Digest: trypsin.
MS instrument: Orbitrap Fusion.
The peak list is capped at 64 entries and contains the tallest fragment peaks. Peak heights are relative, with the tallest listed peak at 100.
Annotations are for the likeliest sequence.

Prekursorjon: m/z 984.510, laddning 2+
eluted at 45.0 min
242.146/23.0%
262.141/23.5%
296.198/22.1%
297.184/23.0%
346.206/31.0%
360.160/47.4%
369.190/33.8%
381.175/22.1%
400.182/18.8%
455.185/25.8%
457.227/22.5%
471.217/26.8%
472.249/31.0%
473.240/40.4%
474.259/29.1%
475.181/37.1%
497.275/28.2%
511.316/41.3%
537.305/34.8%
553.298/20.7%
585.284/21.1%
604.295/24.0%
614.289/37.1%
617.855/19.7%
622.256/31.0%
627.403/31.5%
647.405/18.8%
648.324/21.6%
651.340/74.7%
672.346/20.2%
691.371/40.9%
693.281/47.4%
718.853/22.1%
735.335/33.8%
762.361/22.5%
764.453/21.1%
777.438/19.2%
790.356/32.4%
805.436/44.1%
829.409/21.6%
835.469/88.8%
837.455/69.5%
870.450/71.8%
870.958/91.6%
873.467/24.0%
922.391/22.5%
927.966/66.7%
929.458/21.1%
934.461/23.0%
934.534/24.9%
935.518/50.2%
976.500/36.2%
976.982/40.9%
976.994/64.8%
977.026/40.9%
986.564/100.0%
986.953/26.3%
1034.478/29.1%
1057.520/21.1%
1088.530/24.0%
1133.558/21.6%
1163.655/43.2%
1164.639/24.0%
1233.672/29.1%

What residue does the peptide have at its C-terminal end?
The residue is lysine (K).

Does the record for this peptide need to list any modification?
Nope.

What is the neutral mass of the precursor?
1967.005 Da, calculated as (m/z − 1.00728) × 2.

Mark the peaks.
262.141 y2 +DK
537.305 y4 +KF
651.340 y5 +N
835.469 y7 +AL
934.534 y8 +V
1233.672 y11 +ADL
870.450 y15++
927.966 y16++ +D
360.160 b3 +IDM
473.240 b4 +L
735.335 b6 +DF
1034.478 b9 +ADL
1133.558 b10 +V
475.181 DMLD internal
870.958 y15++ M+1

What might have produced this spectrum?
#1 IDMLDFADLVALNKFDK (confidence 99%)